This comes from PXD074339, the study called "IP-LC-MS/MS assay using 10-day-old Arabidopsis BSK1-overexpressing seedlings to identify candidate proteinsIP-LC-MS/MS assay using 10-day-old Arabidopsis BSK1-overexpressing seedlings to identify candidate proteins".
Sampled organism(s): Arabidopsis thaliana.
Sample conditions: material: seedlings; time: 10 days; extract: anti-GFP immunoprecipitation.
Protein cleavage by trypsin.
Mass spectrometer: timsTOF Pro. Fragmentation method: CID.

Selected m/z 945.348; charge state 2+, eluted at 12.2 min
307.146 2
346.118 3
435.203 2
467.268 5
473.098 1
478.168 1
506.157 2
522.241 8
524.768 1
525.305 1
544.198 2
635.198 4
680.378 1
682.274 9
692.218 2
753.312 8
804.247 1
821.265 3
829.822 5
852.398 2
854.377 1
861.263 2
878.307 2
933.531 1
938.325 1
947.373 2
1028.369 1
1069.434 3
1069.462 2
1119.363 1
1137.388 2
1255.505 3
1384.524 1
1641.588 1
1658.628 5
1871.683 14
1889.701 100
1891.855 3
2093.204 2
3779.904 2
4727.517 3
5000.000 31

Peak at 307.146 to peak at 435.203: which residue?
Difference 128.057, in line with glutamine (Q) (residue mass 128.059).

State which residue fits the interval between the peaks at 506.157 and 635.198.
Difference 129.041, in line with glutamate (E) (residue mass 129.043).

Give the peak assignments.
307.146 y2+; 435.203 y3+; 522.241 y4+; 682.274 y5+; 753.312 y6+; 1069.434 y9+; 1255.505 y11+; 1384.524 y12+; 1658.628 y14+; 829.822 y14++; 346.118 b3+; 506.157 b4+; 635.198 b5+; 692.218 b6+; 821.265 b7+; 1137.388 b10+; 1641.588 y14-NH3+; 804.247 b7-NH3+; 861.263 b8-NH3+; 1119.363 b10-H2O+; 1889.701 parent+

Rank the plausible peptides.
{"C[+57.0215]ANC[+57.0215]EGEGC[+57.0215]VAC[+57.0215]SQC[+57.0215]K": 0.90}

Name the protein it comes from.
Protein BUNDLE SHEATH DEFECTIVE 2, chloroplastic (BSD2, Q9SN73), residues 72 to 87 (not unique: other genes encoding it, 1).

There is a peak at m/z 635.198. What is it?
m/z 635.198, ion b5+, the first 5 residues (CANCE), charge 1+.

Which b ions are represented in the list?
b3, b4, b5, b6, b7 and b10.

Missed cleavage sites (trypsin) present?
It has none.